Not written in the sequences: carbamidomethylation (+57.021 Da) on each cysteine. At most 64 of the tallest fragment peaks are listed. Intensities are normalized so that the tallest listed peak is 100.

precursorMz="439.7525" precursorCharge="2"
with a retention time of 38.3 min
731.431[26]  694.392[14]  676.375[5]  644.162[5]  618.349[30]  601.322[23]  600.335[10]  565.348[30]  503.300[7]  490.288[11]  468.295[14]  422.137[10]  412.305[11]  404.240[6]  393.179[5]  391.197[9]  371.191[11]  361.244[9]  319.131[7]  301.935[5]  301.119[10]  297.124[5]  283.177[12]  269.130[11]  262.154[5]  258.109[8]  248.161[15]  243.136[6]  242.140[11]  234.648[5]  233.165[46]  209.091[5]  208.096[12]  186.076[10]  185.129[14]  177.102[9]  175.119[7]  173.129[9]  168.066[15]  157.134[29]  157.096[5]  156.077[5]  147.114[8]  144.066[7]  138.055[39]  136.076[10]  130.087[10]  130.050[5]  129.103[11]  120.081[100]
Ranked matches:
1) FLQEITK - 0.99
Modifications: none
Monoisotopic mass: 877.4909 Da
Matched intensity: 47%
Bonds covered: 6 of 6
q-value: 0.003
Protein match: Mannitol 2-dehydrogenase (AO090011000230, Q2U100)
Organism: Aspergillus oryzae
Measured neutral mass: 877.490 Da
Residues whose order the peaks leave open: none
Annotated peaks:
ion	m/z
imm F	120.081
y1-H2O	129.103
y1-NH3	130.087
y1	147.114
a2	233.165
internal-EI	243.136
y2	248.161
internal-QE	258.109
y3	361.244
internal-LQE	371.191
y4	490.288
y5-H2O	600.335
y5-NH3	601.322
y5	618.349
y6	731.431

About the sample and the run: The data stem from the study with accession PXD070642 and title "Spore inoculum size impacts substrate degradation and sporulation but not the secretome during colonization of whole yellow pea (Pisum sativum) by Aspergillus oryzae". Species listed for the study: Lathyrus oleraceus and Aspergillus oryzae RIB40. Experimental condition: material: aqueous extract of colonized pea; time: 7 days; medium: whole yellow pea (solid-state fermentation). Proteins were digested with trypsin. Run on Orbitrap Exploris 480.